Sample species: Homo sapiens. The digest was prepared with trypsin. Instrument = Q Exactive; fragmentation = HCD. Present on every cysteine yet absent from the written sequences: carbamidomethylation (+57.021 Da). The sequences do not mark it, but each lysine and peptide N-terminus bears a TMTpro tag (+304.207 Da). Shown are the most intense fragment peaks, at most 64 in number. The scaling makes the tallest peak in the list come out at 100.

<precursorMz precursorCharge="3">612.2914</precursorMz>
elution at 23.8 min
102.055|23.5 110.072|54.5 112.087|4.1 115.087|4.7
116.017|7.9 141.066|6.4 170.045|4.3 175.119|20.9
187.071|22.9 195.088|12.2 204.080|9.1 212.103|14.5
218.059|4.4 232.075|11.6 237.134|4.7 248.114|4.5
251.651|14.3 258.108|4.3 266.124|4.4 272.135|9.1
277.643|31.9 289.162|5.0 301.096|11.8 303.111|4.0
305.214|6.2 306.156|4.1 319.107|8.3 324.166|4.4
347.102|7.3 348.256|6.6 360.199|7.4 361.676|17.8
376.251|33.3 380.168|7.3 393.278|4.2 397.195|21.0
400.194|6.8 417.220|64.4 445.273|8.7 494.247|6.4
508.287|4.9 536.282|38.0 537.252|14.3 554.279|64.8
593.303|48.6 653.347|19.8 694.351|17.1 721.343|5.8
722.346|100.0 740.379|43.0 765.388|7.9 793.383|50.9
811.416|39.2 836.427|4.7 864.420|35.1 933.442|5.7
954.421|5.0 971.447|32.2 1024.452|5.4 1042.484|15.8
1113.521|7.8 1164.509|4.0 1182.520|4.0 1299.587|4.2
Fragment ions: y1 175.12, y2 289.16, y3 360.20, y4 417.22, y5 554.28, y5^2 277.64, y6 653.35, y7 740.38, y8 811.42, y9 971.45, y10 1042.48, y11 1113.52, y13 1299.59, b1 376.25, b2 536.28, b3 593.30, b4 722.35, b5 793.38, b6 864.42, b7 1024.45, b9 1182.52, y2-NH3 272.14, y4-NH3 400.19, y5-NH3 537.25, y9-NH3 954.42, b9-H2O 1164.51, a1 348.26, a2 508.29, a4 694.35, a5 765.39, a6 836.43, internal GE 187.07, internal HG 195.09, internal AC-CO 204.08, internal CG 218.06, internal AC 232.08, internal VH 237.13, internal GEA 258.11, internal HGA 266.12, internal CAS-H2O 301.10, internal AAC 303.11, internal SVH-H2O 306.16, internal CAS 319.11, internal SVH 324.17, internal CGE 347.10, internal HGAN 380.17, imm. E 102.06, imm. H 110.07, imm. R-NH3 112.09, intact tag 305.21
Candidate sequences:
  ACGEAACASVHGANR - 99%
Chemical formula: C66[13C]7H120N24[15N]2O25S2
Intensity explained: 88%
Bonds covered: 14 of 14
Species: Homo sapiens
Cleavage: one end was not made by the enzyme